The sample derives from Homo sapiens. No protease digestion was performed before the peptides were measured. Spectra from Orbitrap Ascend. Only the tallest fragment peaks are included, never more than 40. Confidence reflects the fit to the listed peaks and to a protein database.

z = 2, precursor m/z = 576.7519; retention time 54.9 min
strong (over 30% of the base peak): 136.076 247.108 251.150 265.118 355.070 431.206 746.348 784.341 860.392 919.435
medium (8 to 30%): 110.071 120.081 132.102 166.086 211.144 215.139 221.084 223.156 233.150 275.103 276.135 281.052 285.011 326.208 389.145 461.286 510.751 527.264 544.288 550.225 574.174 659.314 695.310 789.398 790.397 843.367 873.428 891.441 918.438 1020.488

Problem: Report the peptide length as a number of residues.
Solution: The peptide is 9 residues long.

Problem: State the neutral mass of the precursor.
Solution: The value is 1151.489 Da, the product of (m/z − 1.00728) and 2.

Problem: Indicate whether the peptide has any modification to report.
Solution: None.

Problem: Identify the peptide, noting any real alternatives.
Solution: EYNSDLHQF - 99%

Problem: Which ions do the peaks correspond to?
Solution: H immonium 110.071; F immonium 120.081; Y immonium 136.076; y1 166.086; int(LH-CO) 223.156; int(LH) 251.150; a2 265.118; b2-H2O 275.103; y2-H2O 276.135; b3-H2O 389.145; y3 431.206; y4-NH3 527.264; y4 544.288; y5 659.314; y6 746.348; y7-NH3 843.367; y7 860.392

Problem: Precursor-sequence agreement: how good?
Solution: The computed m/z is 576.7515; the error is therefore +0.8 ppm.